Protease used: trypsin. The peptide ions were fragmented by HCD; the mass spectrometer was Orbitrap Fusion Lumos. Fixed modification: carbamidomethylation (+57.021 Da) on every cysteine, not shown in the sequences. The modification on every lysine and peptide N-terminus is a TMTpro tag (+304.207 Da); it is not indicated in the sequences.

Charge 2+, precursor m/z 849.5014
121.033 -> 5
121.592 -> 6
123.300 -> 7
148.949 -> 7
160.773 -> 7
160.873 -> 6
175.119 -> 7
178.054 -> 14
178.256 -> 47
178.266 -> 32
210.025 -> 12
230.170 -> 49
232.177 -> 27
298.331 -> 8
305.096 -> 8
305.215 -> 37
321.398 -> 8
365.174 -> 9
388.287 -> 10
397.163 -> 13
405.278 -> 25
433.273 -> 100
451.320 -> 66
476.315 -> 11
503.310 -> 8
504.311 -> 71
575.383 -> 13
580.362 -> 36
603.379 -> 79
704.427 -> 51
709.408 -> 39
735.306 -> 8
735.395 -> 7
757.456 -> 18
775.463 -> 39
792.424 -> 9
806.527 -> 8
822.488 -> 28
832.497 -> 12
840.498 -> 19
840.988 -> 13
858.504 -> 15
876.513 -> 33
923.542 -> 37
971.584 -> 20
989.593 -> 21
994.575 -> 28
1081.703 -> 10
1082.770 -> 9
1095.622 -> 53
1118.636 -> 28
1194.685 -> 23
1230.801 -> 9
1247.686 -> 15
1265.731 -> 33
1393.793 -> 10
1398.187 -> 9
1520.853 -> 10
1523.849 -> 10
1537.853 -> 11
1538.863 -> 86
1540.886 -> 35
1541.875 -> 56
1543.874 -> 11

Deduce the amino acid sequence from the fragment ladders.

The uncharged mass of the precursor at m/z 849.5014 (2+) is 1696.988 Da.

y-ion series, C-terminus onward, starting at 19.018 (water plus a proton):
y1 451.320: +432.302 = K(+304.21)
y2 580.362: +129.042 = E
y3 709.408: +129.046 = E
y4 822.488: +113.080 = L/I
y5 923.542: +101.054 = T
y6 994.575: +71.033 = A
y7 1095.622: +101.047 = T
y8 1194.685: +99.063 = V
y9 1265.731: +71.046 = A
The last y ion falls 432.26 short of MH+, which corresponds to Q with the terminal +304.21

b ladder as read from the N-terminus, with a proton (1.007) as the base:
b1 433.273: +432.266 = Q with the terminal +304.21
b2 504.311: +71.038 = A
b3 603.379: +99.068 = V
b4 704.427: +101.048 = T
b5 775.463: +71.036 = A
b6 876.513: +101.050 = T
b7 989.593: +113.080 = L/I
b8 1118.636: +129.043 = E
b9 1247.686: +129.050 = E
End of the b ladder to MH+ - H2O: 432.30 = K(+304.21)

The match is QAVTATLEEK (calculated mass 1696.986 Da). The masses do not tell L from I, so that choice is not read from the ladders.

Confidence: very high, 99%
Interpreted peaks: {"305.215": "cleaved tag", "405.278": "a1", "433.273": "b1", "451.320": "y1", "476.315": "a2", "504.311": "b2", "575.383": "a3", "580.362": "y2", "603.379": "b3", "704.427": "b4", "709.408": "y3", "757.456": "b5-H2O", "775.463": "b5", "822.488": "y4", "840.498": "prec-H2O^2+", "840.988": "prec-NH3^2+", "858.504": "b6-H2O", "876.513": "b6", "923.542": "y5", "971.584": "b7-H2O", "989.593": "b7", "994.575": "y6", "1095.622": "y7", "1118.636": "b8", "1194.685": "y8", "1247.686": "b9", "1265.731": "y9"}